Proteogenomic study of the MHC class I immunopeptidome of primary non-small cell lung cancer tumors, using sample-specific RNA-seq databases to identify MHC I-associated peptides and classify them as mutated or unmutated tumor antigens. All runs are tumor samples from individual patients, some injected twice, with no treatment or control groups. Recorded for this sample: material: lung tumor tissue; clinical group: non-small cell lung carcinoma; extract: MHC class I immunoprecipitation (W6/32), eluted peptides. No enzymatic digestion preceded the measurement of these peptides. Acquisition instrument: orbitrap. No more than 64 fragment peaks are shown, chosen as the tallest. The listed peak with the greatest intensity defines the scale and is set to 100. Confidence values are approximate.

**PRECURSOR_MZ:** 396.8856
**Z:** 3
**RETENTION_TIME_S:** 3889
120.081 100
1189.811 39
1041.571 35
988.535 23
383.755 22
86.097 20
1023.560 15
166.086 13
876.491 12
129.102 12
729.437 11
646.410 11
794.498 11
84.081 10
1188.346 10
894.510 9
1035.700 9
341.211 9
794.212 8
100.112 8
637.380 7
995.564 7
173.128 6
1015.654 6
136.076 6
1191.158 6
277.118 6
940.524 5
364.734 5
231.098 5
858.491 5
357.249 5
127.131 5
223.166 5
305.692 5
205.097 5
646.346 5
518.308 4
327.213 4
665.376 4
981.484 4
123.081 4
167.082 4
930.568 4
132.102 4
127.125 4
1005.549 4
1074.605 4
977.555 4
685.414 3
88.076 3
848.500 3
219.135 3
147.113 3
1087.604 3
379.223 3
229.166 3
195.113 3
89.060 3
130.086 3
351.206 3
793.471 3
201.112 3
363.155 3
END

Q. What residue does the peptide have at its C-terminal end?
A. F (phenylalanine).

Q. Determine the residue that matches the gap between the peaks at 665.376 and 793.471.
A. The residue matching the gap of 128.095 is lysine (K), residue mass 128.095.

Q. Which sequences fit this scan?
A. FTRFLKTEF
Estimated probability: 0.99

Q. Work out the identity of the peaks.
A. Imm-K-17 = 84.081, Imm-L/I = 86.097, Imm-F = 120.081, y(1) = 166.086, y(2)-18 = 277.118, internal-TRFL = 518.308, a(5) = 637.380, b(5) = 665.376, b(6) = 793.471, b(7) = 894.510, y(7) = 940.524, a(8) = 995.564, b(8)-18 = 1005.549, b(8) = 1023.560, y(8) = 1041.571

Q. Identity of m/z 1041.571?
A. mz=1041.571; ion=y(8); description=the last 8 residues (TRFLKTEF), charge 1+

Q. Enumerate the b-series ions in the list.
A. b5, b6, b7 and b8.